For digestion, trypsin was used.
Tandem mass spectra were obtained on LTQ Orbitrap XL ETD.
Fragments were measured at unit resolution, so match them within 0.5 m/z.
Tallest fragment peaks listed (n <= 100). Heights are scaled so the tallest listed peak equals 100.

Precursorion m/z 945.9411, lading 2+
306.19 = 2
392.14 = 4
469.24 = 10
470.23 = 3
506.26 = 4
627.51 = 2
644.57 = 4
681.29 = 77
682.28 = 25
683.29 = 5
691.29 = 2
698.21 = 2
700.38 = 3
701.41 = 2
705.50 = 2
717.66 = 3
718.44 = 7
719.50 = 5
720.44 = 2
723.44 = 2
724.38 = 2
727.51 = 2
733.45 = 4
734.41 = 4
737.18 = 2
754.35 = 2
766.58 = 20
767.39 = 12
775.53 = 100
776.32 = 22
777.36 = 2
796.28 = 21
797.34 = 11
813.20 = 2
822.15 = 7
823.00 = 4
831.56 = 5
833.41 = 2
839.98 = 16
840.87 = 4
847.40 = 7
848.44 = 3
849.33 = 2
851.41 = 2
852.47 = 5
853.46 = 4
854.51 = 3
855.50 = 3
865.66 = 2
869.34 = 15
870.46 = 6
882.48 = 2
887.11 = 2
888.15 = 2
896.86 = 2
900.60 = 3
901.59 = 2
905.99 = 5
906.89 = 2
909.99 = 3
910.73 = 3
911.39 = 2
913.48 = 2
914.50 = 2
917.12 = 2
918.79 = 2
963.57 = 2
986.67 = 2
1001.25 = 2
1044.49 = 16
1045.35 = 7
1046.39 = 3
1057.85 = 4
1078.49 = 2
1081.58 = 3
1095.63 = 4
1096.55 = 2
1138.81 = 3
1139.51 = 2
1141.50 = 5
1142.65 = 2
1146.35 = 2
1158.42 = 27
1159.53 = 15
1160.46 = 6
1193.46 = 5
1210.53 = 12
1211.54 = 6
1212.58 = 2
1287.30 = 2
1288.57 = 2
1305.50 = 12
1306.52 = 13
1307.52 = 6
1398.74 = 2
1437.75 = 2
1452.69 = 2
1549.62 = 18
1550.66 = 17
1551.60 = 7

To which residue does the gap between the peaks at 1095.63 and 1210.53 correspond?
The step is 114.90; aspartate (D) has residue mass 115.03 and matches it.

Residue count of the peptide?
15 amino acid residues.

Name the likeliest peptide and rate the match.
VLEPFFNTFDPDYMR
Confidence: 99%
Next best: none in contention

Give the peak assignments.
306.19 is y2, 469.24 is y3, 470.23 is y3 isotope, 681.29 is y5, 682.28 is y5 isotope, 733.45 is b6, 766.58 is y12-18^2, 775.53 is y12^2, 796.28 is y6, 797.34 is y6 isotope, 839.98 is y13^2, 847.40 is b7, 848.44 is b7 isotope, 1044.49 is y8, 1045.35 is y8 isotope, 1078.49 is b9-17, 1095.63 is b9, 1096.55 is b9 isotope, 1141.50 is y9-17, 1142.65 is y9-17 isotope, 1158.42 is y9, 1159.53 is y9 isotope, 1193.46 is b10-17, 1210.53 is b10, 1211.54 is b10 isotope, 1305.50 is y10, 1549.62 is y12, 1550.66 is y12 isotope